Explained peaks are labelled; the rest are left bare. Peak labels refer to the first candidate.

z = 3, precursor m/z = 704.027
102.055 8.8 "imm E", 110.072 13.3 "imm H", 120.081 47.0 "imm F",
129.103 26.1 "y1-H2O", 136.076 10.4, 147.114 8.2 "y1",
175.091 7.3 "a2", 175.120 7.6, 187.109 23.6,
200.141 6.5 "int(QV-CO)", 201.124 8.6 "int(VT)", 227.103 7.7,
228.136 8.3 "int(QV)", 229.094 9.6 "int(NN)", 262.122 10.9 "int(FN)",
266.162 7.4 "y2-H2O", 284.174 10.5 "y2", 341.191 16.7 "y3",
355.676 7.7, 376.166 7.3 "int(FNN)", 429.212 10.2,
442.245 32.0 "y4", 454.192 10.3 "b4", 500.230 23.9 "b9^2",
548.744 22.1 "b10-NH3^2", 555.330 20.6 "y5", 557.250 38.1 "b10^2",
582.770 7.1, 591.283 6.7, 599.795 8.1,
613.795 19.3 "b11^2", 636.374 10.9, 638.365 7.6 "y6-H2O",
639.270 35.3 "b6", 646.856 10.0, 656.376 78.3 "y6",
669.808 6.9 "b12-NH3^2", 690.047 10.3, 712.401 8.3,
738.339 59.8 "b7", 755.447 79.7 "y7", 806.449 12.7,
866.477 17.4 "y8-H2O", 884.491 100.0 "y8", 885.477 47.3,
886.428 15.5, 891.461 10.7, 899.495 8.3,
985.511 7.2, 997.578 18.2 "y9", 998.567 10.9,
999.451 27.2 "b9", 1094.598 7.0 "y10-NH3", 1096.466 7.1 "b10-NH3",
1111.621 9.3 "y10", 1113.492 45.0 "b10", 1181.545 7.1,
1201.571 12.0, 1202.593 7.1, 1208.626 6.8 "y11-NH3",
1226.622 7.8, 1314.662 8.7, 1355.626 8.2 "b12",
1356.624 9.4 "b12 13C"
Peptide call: AMNHGQVFNNLEVTITGHK
How sure: 0.99
Modified residues: none | Share of listed intensity explained: 76% | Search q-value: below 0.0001 | Measured neutral mass: 2109.059 Da | Order not fixed by the main ion series: A1-H4, G5-Q6, F8-N9

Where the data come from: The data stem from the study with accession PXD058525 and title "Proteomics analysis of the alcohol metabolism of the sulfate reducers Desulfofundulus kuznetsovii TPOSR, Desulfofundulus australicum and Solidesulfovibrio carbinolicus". Conditions of this sample: material: cells; genotype: wild type; treatment: electron donor: ethanol; dose: 20 mM; medium: sulfate basal medium with cobalt and vitamin B12; time: mid-exponential phase. Cleavage enzyme: trypsin. The instrument was Orbitrap Exploris 480, and the fragmentation method was HCD.